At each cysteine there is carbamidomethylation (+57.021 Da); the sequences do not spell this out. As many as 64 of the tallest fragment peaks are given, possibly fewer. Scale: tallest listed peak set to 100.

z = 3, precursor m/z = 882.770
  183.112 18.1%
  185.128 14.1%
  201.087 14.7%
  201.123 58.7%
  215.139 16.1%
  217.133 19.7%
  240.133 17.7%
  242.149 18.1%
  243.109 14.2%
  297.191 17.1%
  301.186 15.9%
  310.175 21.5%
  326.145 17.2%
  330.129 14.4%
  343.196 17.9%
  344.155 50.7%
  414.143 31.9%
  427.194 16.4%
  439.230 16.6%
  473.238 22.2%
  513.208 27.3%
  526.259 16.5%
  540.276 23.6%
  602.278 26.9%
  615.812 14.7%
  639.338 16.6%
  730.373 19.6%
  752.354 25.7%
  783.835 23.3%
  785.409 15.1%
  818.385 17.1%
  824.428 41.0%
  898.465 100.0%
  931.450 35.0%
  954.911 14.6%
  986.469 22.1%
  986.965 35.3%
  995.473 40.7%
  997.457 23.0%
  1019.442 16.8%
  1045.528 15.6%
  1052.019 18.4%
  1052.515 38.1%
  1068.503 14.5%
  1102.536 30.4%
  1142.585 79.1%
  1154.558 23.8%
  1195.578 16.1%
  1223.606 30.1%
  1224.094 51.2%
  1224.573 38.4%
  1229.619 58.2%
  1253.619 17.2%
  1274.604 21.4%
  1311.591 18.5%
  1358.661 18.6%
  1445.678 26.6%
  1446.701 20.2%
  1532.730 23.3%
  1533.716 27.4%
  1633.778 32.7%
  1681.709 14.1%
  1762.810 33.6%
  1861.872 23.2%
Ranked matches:
- VTGGQTIQVETSSESPFPAKEYYK (99%)
PTMs: none
Intensity explained: 61%
Backbone bonds with an ion: 18 of 23
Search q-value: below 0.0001
Organism: Mus musculus
Matched peaks: b2-H2O at 183.112, b2 at 201.123, int TI at 215.139, b3-H2O at 240.133, int IQ at 242.149, int GGQ at 243.109, int PAK at 297.191, y2 at 310.175, int QTI at 343.196, int TGGQ at 344.155, y3 at 473.238, b6-H2O at 526.259, y4 at 602.278, b7-H2O at 639.338, y5 at 730.373, b8 at 785.409, y7 at 898.465, y16^2 at 931.450, y17-H2O^2 at 986.469, y17-NH3^2 at 986.965, y17^2 at 995.473, y8 at 1045.528, y18^2 at 1052.019, y18^2 13C at 1052.515, y19^2 at 1102.536, y9 at 1142.585, y22^2 at 1223.606, y10 at 1229.619, y11 at 1358.661, y12 at 1445.678, y13 at 1532.730, y14 at 1633.778, y15 at 1762.810, y16 at 1861.872

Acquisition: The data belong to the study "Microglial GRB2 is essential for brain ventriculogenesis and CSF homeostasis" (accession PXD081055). The sample material stems from Mus musculus. The sample: material: whole brain; genotype: wild type (Grb2 fl/fl control). Digestion of the proteins employed trypsin. Fragment spectra were generated by HCD and measured on Q Exactive Plus.